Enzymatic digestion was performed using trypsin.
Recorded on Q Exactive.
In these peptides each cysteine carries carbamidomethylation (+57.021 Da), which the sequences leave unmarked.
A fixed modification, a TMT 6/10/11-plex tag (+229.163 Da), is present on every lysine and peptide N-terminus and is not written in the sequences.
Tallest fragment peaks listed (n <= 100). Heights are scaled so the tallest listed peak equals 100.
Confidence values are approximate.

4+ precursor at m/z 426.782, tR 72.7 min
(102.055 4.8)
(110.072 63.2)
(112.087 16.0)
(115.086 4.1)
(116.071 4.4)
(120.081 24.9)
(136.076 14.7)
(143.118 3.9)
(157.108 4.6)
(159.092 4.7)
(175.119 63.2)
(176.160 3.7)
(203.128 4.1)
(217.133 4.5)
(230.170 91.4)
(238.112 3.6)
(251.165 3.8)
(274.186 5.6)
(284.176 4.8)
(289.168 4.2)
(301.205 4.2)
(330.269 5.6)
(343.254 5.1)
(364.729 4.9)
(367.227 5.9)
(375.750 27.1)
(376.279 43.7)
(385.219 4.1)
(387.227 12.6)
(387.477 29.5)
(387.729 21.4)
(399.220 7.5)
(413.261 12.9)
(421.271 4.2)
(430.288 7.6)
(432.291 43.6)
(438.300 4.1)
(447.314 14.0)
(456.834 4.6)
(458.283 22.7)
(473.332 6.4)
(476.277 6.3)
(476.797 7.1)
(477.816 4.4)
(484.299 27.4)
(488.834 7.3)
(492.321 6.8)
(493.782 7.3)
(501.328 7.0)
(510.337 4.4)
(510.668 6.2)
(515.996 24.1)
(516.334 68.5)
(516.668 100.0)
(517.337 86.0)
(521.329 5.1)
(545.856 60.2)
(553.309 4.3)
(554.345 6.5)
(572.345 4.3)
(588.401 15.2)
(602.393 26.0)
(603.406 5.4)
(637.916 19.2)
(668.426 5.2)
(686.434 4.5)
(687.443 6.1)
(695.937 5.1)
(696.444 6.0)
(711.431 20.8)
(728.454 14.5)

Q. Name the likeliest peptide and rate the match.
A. YKLLGGLAVRR
Estimated probability: 0.99

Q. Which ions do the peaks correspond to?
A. cleaved tag at 230.170; b5++ at 517.337; y1+ at 175.119; b6++ at 545.856; b3++ at 432.291; y4-NH3+ at 484.299; b2++ at 375.750; b7++ at 602.393; y7-NH3+ at 711.431; b8++ at 637.916; immonium R-NH3 at 112.087; immonium Y at 136.076; y7+ at 728.454; y3-NH3+ at 413.261; y3+ at 430.288; b4++ at 488.834; y4+ at 501.328; b10+++ at 510.668; b9++ at 687.443; y7++ at 364.729; y1-H2O+ at 157.108; y9++ at 477.816; y8++ at 421.271; y4++ at 251.165

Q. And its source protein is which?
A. Small ribosomal subunit protein uS3 (Rps3, P62908), residues 107 to 117.

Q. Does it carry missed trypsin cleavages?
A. 2 missed: after K2 and R10.

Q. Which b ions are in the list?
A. b2, b3, b4, b5, b6, b7, b8, b9 and b10.

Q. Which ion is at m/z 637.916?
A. Ion b8++ is the peak at m/z 637.916: the first 8 residues (YKLLGGLA), charge 2+.